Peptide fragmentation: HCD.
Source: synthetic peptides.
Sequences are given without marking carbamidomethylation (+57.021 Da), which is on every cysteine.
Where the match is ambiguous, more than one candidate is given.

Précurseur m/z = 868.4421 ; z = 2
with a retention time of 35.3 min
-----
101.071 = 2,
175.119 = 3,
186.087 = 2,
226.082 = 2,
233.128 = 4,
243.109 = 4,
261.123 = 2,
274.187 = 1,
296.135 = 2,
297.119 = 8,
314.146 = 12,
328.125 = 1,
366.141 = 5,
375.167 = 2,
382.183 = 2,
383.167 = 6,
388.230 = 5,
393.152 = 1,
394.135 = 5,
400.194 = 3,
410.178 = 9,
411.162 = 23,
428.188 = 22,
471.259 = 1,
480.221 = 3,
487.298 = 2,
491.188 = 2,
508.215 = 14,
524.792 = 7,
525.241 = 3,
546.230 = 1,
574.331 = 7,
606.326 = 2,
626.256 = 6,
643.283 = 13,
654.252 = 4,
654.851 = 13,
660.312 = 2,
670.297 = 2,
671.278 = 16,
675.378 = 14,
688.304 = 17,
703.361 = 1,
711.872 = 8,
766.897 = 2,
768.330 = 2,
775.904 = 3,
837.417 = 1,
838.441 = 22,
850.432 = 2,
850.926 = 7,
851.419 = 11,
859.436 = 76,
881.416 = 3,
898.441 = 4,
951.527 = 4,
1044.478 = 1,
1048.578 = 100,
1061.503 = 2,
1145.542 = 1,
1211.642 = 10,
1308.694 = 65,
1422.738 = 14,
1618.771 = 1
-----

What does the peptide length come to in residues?
Number of residues: 15.

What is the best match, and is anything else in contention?
QGQNPYPIYTSVNVR (prob. 99%)

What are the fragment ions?
1048.578: y9 | 859.436: prec-H2O^2 | 1308.694: y11 | 411.162: b4-NH3 | 428.188: b4 | 838.441: y7 | 688.304: b6 | 671.278: b6-NH3 | 675.378: y6 | 508.215: b5-NH3 | 1422.738: y12 | 654.851: y11^2 | 314.146: b3 | 1211.642: y10 | 410.178: b4-H2O | 297.119: b3-NH3 | 711.872: y12^2 | 524.792: y9^2 | 574.331: y5 | 388.230: y3 | 898.441: b8 | 233.128: int. PY-CO | 951.527: y8 | 243.109: int. QN | 775.904: y13^2 | 400.194: a4 | 175.119: y1 | 525.241: b5 | 881.416: b8-NH3 | 375.167: int. NPY | 766.897: y13-H2O^2 | 101.071: a1 | 261.123: int. PY | 186.087: b2 | 1061.503: b9 | 606.326: y10^2 | 660.312: a6 | 296.135: b3-H2O | 670.297: b6-H2O | 768.330: b7-NH3 | 487.298: y4 | 274.187: y2 | 471.259: int. PYPI | 1044.478: b9-NH3 | 703.361: y12-NH3^2

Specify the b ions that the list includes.
b2, b3, b4, b5, b6, b8 and b9.

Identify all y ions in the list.
y1, y2, y3, y4, y5, y6, y7, y8, y9, y10, y11, y12 and y13.

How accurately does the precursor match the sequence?
The calculated m/z comes out at 868.4417, for an error of +0.4 ppm.

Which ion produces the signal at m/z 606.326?
The annotation at m/z 606.326 is y10^2, which stands for the last 10 residues (YPIYTSVNVR), charge 2+.